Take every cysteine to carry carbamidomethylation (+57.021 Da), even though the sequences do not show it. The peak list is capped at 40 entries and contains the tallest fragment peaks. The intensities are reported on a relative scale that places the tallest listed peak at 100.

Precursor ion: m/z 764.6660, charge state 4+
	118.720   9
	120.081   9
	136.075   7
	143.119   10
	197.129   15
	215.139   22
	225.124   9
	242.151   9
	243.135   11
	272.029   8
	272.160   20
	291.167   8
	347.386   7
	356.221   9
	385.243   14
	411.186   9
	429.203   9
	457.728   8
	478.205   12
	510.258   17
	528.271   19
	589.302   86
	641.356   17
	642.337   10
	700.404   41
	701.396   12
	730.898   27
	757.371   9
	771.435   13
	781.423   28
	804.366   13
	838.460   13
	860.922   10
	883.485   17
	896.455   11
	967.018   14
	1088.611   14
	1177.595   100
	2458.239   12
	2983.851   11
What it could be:
* ELEGVILELQEQLTGLIPGDHAPLAQGSK (fairly confident, 90%)
PTMs: none
Bond coverage: 11 of 28
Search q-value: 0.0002
Precursor neutral mass: 3054.635 Da
Order not shown by the fragments: E1-L2, E3-G4, L7-E8, L9-L13, G15-I17, P18-H21, P23-Q26, G27-K29
Annotated peaks:
y3: 291.167
y7: 700.404
y8: 771.435
y12: 1177.595
y12++: 589.302
y15++: 730.898
y16++: 781.423
b2: 243.135
b4: 429.203
b5: 528.271
b6: 641.356
b8: 883.485
b2-H2O: 225.124
b4-H2O: 411.186
b5-H2O: 510.258
a2: 215.139
int. LQ: 242.151
int. LTG: 272.160
int. ILE: 356.221
int. PGDHA: 478.205

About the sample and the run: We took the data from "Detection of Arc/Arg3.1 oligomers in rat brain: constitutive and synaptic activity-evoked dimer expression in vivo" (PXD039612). Sample source (organism): Rattus norvegicus. Digestion: trypsin. Instrument used: Orbitrap Exploris 480. Fragmentation used: HCD.